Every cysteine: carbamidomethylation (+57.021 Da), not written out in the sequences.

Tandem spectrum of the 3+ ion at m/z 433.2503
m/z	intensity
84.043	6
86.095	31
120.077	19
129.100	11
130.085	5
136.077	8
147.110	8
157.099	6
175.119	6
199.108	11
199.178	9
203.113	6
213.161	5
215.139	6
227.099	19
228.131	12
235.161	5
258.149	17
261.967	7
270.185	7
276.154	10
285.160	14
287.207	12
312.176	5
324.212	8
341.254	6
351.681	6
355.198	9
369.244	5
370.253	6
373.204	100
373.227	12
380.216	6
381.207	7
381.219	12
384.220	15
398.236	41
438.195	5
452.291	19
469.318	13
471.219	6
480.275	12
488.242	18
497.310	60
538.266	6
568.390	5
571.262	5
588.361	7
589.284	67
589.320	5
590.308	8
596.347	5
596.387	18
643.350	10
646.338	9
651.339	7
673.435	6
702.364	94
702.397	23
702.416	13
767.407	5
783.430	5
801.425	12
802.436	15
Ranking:
* LGVQVVITDPEK 99%
Error: +0.1 ppm; Matched intensity: 65%; Backbone bonds with an ion: 8 of 11; Protein: T-complex protein 1 subunit alpha (TCP1, P17987); Protein positions: 248-259; Neutral mass: 1296.729 Da; Order not fixed by the main ion series: L1-V3, E11-K12
Ions assigned: 276.15 [y2]; 373.20 [y3]; 488.24 [y4]; 589.28 [y5]; 702.36 [y6]; 351.68 [y6++]; 801.43 [y7]; 270.19 [b3]; 398.24 [b4]; 497.31 [b5]; 596.39 [b6]; 129.10 [y1-H2O]; 130.09 [y1-NH3]; 258.15 [y2-H2O]; 355.20 [y3-H2O]; 571.26 [y5-H2O]; 783.43 [y7-H2O]; 381.22 [b4-NH3]; 480.28 [b5-NH3]; 199.11 [internal PE-CO]; 215.14 [internal IT]; 227.10 [internal PE]; 228.13 [internal VQ]; 384.22 [internal GVQV]; 84.04 [E-H2O immonium]; 86.10 [L/I immonium]

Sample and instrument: In terms of species, the sample is from Homo sapiens. Protein digestion was performed with trypsin. Instrument = TripleTOF 5600.